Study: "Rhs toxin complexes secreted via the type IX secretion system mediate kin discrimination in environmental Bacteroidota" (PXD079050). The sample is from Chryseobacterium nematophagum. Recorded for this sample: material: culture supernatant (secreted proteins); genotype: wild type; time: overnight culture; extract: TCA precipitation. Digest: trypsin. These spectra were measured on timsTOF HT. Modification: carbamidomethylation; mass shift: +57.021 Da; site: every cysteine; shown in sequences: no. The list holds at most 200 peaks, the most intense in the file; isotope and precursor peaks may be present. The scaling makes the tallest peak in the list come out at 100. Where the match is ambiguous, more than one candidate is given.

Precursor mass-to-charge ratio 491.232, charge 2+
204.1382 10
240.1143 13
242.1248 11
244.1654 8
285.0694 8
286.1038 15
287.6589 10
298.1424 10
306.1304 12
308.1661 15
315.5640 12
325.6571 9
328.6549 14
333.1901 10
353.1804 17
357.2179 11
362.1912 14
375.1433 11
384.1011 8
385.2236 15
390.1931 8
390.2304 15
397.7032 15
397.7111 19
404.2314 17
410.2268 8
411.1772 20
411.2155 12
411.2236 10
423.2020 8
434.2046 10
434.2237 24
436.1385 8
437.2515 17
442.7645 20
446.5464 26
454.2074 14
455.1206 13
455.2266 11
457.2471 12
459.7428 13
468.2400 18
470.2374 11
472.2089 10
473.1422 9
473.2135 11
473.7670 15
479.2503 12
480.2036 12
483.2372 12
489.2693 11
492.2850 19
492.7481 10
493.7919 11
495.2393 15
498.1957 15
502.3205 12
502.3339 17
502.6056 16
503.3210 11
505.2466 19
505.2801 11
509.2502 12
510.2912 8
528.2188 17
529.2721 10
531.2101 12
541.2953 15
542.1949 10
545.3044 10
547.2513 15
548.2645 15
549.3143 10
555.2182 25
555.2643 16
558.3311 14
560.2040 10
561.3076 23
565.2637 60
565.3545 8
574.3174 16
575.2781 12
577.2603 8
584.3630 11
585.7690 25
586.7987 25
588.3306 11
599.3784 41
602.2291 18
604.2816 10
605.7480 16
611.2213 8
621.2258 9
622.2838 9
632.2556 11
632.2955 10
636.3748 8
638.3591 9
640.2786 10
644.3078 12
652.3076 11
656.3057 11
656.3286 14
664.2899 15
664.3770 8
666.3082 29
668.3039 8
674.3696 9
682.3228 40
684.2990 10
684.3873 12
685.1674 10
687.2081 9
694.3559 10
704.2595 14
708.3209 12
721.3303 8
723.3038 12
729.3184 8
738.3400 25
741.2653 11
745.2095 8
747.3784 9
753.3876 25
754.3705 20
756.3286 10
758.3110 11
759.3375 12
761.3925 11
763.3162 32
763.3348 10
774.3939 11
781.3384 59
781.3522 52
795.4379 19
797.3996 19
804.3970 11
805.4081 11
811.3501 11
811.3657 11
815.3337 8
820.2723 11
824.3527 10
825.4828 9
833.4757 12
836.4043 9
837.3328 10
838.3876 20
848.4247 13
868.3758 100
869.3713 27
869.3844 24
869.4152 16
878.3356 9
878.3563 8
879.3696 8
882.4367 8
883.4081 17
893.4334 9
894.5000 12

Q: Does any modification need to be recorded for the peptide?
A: No, there is none to report.

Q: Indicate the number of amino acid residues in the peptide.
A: It contains 9 residues.

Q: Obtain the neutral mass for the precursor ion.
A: It is 980.449 Da, since (m/z − 1.00728) × 2 gives that value.

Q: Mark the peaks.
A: y4 (434.2237); y5 (565.2637); y6 (666.3082); y7 (781.3384); y8 (868.3758); y5-H2O (547.2513); y7-H2O (763.3348); b3-H2O (298.1424); y8 iso1 (869.3713); y8 iso1 (869.3844)

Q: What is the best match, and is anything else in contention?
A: LSDTMTEGK [99%]

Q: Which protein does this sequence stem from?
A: Dihydrolipoamide acetyltransferase component of pyruvate dehydrogenase complex (D1632_10155, A0A3M7LB03), residues 10 to 18; it is shared, with other genes numbering 1.

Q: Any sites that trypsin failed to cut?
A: There are none.